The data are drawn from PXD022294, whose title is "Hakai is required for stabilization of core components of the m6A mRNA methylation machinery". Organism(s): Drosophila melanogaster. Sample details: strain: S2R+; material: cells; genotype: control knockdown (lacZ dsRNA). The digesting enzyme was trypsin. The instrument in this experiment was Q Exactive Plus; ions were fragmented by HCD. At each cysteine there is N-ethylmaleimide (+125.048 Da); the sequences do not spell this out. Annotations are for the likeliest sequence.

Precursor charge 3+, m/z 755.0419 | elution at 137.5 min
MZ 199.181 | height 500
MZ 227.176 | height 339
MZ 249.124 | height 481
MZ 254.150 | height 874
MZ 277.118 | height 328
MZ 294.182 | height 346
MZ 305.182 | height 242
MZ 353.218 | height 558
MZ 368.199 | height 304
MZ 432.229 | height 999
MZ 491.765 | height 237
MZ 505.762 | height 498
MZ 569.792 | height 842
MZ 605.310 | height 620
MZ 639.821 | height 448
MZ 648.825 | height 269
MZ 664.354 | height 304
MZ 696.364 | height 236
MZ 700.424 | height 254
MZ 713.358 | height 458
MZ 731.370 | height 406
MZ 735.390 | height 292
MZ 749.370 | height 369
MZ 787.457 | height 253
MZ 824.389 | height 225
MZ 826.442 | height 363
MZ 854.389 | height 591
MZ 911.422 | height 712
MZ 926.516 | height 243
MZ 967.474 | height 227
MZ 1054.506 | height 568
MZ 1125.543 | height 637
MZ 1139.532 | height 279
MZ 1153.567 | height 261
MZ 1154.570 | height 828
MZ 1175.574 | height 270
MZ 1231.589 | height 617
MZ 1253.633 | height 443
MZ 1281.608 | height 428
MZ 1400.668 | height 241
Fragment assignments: 294.182 (y2); 368.199 (b7++); 432.229 (b8++); 505.762 (b9++); 569.792 (b10++); 605.310 (b11++); 639.821 (b12-H2O++); 648.825 (b12++); 664.354 (b6); 696.364 (b13-H2O++); 735.390 (b7); 749.370 (precursor-NH3+++); 854.389 (y8); 967.474 (y9); 1054.506 (y10); 1125.543 (y11); 1400.668 (y13)
Peptide matches:
1. ALRDAHAQFQASLSSAEADFK (confidence 90%)
Theoretical neutral mass: 2262.1029 Da
Error: +0.4 ppm
Backbone bonds with an ion: 9 of 20
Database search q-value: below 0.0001
From protein: Spectrin alpha chain (alpha-Spec, P13395)
Protein positions: 2076-2096
Taxon: Drosophila melanogaster
Order taken from the database: A1-H6, S14-D19, F20-K21